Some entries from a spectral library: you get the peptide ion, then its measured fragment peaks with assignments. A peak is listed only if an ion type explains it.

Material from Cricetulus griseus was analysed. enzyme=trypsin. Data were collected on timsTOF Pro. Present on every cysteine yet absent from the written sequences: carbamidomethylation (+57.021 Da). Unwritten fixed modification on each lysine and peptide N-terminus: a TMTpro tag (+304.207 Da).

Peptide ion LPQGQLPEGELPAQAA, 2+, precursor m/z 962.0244
101.072 19 immonium Q
161.093 11 y2
368.194 11 int PAQA
397.205 19 int LPEG
413.169 22 int PEGE
418.300 23 b1
457.240 60 y5
526.250 12 int PEGEL
570.319 18 y6
643.408 9 b3
700.431 9 b4
828.492 34 b5
941.574 100 b6
982.485 15 y10
1353.733 9 b10
1466.820 13 b11
1833.997 17 b15
Confidence: firm, 99%